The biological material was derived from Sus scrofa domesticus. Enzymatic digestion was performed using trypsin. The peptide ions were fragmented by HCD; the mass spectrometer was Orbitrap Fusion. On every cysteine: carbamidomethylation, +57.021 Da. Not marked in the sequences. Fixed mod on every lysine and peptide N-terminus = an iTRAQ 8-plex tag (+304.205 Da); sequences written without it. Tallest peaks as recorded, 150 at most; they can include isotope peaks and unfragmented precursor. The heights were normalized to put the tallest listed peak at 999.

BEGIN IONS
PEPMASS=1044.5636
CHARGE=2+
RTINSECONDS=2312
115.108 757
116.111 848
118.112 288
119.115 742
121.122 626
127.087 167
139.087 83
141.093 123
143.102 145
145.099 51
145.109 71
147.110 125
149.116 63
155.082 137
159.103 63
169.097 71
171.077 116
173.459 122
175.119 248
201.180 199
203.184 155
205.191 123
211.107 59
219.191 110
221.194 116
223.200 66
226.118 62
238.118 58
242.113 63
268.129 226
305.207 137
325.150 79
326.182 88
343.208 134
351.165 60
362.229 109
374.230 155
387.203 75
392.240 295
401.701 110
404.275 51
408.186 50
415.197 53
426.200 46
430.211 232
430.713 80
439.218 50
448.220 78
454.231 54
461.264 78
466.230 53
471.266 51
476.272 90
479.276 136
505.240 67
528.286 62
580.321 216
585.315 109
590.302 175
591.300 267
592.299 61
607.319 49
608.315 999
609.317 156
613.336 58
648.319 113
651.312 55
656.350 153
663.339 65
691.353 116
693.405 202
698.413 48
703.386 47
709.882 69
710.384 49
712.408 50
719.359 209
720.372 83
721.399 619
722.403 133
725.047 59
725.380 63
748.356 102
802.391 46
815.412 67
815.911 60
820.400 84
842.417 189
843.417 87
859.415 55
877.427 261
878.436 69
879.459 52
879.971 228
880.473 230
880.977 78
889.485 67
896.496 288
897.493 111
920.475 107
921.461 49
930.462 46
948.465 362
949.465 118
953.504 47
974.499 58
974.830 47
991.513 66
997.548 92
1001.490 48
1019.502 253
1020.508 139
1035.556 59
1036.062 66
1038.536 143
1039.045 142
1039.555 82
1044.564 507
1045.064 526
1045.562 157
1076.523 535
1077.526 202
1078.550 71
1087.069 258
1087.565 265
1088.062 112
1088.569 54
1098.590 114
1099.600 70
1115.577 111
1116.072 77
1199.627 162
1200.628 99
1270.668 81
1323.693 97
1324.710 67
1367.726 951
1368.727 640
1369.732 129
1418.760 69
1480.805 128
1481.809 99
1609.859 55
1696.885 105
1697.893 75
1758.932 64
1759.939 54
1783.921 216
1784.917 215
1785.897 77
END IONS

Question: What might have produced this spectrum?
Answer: SSELPATTTPSVAAQPAR
Certainty: high
Competing matches: none

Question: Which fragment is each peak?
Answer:
m/z 175.119: y1
m/z 343.208: y3
m/z 471.266: y4
m/z 613.336: y6
m/z 712.408: y7
m/z 896.496: y9
m/z 997.548: y10
m/z 1098.590: y11
m/z 1199.627: y12
m/z 1270.668: y13
m/z 1367.726: y14
m/z 1480.805: y15
m/z 1609.859: y16
m/z 1696.885: y17
m/z 392.240: b1
m/z 479.276: b2
m/z 608.315: b3
m/z 721.399: b4
m/z 889.485: b6
m/z 326.182: y3-NH3
m/z 454.231: y4-NH3
m/z 879.459: y9-NH3
m/z 461.264: b2-H2O
m/z 590.302: b3-H2O
m/z 703.386: b4-H2O
m/z 580.321: a3
m/z 693.405: a4
m/z 1035.556: precursor-H2O²⁺
m/z 1044.564: precursor²⁺
m/z 115.108: reporter
m/z 116.111: reporter
m/z 118.112: reporter
m/z 119.115: reporter
m/z 121.122: reporter
m/z 609.317: b3 M+1
m/z 722.403: b4 M+1
m/z 897.493: y9 M+1
m/z 1036.062: precursor-H2O²⁺ M+1
m/z 1045.064: precursor²⁺ M+1
m/z 1045.562: precursor²⁺ M+2
m/z 1099.600: y11 M+1
m/z 1200.628: y12 M+1
m/z 1368.727: y14 M+1
m/z 1369.732: y14 M+2
m/z 1481.809: y15 M+1
m/z 1697.893: y17 M+1

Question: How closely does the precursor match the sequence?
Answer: We calculate m/z 1044.5656, so the error is -1.9 ppm.

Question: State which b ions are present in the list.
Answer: b1, b2, b3, b4 and b6.

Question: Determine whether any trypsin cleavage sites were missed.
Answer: Missed cleavages: none.